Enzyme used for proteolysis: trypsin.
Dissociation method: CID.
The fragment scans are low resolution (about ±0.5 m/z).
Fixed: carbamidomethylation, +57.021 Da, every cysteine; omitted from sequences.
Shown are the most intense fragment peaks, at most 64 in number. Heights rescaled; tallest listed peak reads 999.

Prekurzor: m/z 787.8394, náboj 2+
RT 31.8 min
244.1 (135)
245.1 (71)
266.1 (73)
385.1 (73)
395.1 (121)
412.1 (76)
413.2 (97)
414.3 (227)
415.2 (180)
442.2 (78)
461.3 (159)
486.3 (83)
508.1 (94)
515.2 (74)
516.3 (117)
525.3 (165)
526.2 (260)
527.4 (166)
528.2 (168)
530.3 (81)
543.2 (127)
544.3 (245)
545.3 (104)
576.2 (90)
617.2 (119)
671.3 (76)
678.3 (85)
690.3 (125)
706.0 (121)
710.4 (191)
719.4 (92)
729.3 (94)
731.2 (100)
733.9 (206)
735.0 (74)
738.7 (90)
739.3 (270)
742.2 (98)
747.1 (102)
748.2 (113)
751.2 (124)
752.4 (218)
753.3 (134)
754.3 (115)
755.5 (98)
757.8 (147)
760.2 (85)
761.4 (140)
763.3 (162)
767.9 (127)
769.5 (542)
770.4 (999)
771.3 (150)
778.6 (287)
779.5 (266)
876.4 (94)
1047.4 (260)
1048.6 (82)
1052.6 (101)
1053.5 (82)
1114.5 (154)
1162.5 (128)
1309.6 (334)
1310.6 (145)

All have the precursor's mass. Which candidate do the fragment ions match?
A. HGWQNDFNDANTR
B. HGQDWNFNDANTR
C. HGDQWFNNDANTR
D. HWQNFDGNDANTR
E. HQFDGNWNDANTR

HQFDGNWNDANTR, candidate E.

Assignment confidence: near certain
Fragment annotation:
b2 266.1
a3 385.1
b3-H2O 395.1
b3 413.2
y4 461.3
y9-H2O 2+ 515.2
b4 528.2
y5 576.2
a6 671.3
y6 690.3
y12 2+ 719.4
y7 876.4
y9 1047.4
b9 1114.5
y10 1162.5
y11 1309.6
y11 13C 1310.6